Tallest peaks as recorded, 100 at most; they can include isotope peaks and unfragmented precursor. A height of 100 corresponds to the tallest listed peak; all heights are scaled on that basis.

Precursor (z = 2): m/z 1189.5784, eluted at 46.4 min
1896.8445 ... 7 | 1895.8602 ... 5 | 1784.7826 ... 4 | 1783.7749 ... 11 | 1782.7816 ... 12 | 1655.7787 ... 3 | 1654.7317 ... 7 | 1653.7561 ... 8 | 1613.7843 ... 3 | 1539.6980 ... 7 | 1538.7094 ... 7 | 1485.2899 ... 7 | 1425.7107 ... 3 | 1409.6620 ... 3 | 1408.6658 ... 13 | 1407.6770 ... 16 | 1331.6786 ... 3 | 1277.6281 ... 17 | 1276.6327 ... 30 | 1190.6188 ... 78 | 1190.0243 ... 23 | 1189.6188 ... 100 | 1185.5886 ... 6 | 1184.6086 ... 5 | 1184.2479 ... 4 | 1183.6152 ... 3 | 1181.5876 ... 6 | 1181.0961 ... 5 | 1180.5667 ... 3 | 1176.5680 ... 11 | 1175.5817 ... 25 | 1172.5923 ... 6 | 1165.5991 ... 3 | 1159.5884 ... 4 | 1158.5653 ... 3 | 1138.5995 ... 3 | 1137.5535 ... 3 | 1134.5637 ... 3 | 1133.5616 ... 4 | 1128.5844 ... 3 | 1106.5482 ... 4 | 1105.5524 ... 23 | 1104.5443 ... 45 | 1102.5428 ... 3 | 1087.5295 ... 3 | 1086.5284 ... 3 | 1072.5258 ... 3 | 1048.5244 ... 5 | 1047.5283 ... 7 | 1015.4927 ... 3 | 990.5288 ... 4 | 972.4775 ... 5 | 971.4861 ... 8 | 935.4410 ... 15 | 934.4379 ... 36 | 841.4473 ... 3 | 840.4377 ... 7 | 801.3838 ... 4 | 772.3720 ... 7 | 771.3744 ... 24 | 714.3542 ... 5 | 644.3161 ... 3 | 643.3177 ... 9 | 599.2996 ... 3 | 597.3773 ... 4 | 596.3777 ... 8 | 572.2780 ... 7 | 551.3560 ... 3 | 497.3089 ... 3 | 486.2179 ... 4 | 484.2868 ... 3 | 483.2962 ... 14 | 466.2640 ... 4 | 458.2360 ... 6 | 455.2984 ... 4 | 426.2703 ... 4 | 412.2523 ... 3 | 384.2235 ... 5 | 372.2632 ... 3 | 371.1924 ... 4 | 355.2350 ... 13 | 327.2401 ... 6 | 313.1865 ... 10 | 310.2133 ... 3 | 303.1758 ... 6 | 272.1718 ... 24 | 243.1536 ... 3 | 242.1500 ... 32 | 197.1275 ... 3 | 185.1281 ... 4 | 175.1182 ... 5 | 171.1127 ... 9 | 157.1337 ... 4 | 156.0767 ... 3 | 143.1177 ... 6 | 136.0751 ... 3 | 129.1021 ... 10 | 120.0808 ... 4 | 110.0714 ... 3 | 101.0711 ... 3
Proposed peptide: AVALQIEDMMTAGIYGAANGEPR, probability 99%
Chemical formula: C101H164N28O34S2
Calculated monoisotopic mass: 2377.1406 Da
Mass error: +0.7 ppm
Backbone bonds with an ion: 19 of 22
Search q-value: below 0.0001
Source protein: DUF7088 domain-containing protein (Amuc_0005, B2UL63)
Residues: 191-213
Taxon: Akkermansia muciniphila
Neutral mass: 2377.142 Da
Order taken from the database: A1-V2, E7-D8, G20-E21
Fragment matches: 101.0711 [imm(Q)] | 136.0751 [imm(Y)] | 143.1177 [a2+] | 157.1337 [internal AL-CO] | 171.1127 [b2+] | 175.1182 [y1+] | 185.1281 [internal AL] | 242.1500 [b3+] | 243.1536 [b3+ isotope] | 272.1718 [y2+] | 313.1865 [internal ALQ] | 327.2401 [a4+] | 355.2350 [b4+] | 371.1924 [internal QIE] | 412.2523 [internal VALQ] | 426.2703 [internal ALQI] | 455.2984 [a5+] | 458.2360 [y4+] | 466.2640 [b5-NH3+] | 483.2962 [b5+] | 486.2179 [internal QIED] | 572.2780 [y5+] | 596.3777 [b6+] | 597.3773 [b6+ isotope] | 643.3177 [y6+] | 644.3161 [y6+ isotope] | 714.3542 [y7+] | 771.3744 [y8+] | 772.3720 [y8+ isotope] | 840.4377 [b8+] | 841.4473 [b8+ isotope] | 934.4379 [y9+] | 935.4410 [y9+ isotope] | 971.4861 [b9+] | 1047.5283 [y10+] | 1048.5244 [y10+ isotope] | 1086.5284 [y11-H2O+] | 1087.5295 [y11-NH3+] | 1104.5443 [y11+] | 1105.5524 [y11+ isotope] | 1106.5482 [y11+ 2nd isotope] | 1158.5653 [y12-NH3+] | 1175.5817 [y12+] | 1180.5667 [precursor-H2O++] | 1276.6327 [y13+] | 1277.6281 [y13+ isotope] | 1407.6770 [y14+] | 1538.7094 [y15+] | 1782.7816 [y17+] | 1783.7749 [y17+ isotope] | 1784.7826 [y17+ 2nd isotope] | 1895.8602 [y18+]

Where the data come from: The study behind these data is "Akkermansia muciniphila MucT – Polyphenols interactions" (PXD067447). Species: Akkermansia muciniphila ATCC BAA-835. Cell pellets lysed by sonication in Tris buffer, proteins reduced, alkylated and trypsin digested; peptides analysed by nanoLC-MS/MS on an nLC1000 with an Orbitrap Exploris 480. Experimental condition: strain: MucT (ATCC BAA-835); material: cells; medium: basal medium; treatment: vehicle control; time: 21 h. Protease: trypsin. Instrument = Orbitrap Exploris 480; fragmentation = HCD.